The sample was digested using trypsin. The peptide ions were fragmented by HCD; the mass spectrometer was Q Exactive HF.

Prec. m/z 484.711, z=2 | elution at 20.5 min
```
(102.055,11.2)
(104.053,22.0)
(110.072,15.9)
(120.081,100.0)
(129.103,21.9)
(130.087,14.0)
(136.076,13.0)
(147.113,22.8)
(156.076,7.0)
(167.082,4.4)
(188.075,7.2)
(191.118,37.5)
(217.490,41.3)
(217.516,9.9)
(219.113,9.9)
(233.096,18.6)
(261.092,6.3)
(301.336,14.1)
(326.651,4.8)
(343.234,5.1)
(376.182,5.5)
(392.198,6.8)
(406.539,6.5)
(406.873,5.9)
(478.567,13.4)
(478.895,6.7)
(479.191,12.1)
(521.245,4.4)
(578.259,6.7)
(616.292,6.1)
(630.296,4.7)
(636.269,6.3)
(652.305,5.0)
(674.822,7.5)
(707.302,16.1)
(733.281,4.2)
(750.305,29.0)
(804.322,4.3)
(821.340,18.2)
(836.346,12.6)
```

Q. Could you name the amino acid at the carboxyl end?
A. K = lysine.

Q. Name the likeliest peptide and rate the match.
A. FANDENMK (confidence 0.99)

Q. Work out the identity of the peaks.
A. 102.055 E immonium | 104.053 M immonium | 120.081 F immonium | 129.103 y1-H2O | 130.087 y1-NH3 | 147.113 y1 | 191.118 a2 | 219.113 b2 | 392.198 y3 | 521.245 y4 | 636.269 y5 | 733.281 y6-NH3 | 750.305 y6 | 804.322 y7-NH3 | 821.340 y7

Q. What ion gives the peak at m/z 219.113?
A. m/z 219.113: b2, the first 2 residues (FA), charge 1+.